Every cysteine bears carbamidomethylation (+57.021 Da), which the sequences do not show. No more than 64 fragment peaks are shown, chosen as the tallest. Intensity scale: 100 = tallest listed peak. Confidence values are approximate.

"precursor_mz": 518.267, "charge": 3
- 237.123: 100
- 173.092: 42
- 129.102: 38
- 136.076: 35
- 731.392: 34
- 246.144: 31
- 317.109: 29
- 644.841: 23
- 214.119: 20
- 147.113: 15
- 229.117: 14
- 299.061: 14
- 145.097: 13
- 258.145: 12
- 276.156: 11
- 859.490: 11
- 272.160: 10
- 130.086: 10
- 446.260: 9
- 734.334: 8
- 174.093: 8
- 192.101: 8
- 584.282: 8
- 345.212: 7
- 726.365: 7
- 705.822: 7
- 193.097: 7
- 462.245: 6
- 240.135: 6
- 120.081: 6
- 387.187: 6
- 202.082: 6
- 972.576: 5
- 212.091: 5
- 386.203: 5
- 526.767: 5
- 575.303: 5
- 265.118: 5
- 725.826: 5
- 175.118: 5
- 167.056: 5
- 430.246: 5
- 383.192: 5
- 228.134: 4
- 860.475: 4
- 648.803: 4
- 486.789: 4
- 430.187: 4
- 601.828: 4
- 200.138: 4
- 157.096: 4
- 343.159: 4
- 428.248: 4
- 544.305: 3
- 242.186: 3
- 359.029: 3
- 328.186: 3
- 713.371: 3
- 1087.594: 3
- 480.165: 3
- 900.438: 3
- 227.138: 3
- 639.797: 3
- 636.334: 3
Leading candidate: TYSNDLKGVEGIEK
Match confidence: 0.99
PTMs: none | Molecular formula: C67H109N17O25 | Explained intensity: 58% | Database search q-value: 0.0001 | Source protein: Nephrocystin 3-like N-terminal domain-containing protein (ASPBRDRAFT_211648, A0A1L9U3L0) | Species: Aspergillus brasiliensis | Order not shown by the fragments: S3-N4, G8-V9, G11-I12
Fragment annotation:
* 237.123 = a2
* 129.102 = y1-H2O
* 136.076 = imm. Y
* 731.392 = y7
* 317.109 = internal SND
* 644.841 = y12^2
* 147.113 = y1
* 229.117 = internal DL
* 258.145 = y2-H2O
* 276.156 = y2
* 859.490 = y8
* 130.086 = y1-NH3
* 446.260 = y4
* 726.365 = y13^2
* 202.082 = internal SN
* 972.576 = y9
* 575.303 = y5
* 265.118 = b2
* 430.246 = y8^2
* 486.789 = y9^2
* 157.096 = internal GV
* 343.159 = internal NDL
* 428.248 = y4-H2O
* 544.305 = y10^2
* 242.186 = internal LK
* 1087.594 = y10
* 636.334 = y12-NH3^2

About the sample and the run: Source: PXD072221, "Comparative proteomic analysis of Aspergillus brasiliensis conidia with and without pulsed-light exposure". Material from Aspergillus brasiliensis CBS 101740 was analysed. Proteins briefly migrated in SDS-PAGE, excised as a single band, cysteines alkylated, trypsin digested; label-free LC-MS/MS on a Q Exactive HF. The sample: strain: CBS 101740; material: conidia; treatment: pulsed light; dose: 1.24 J/cm2. The digest was prepared with trypsin. Recorded on Q Exactive HF.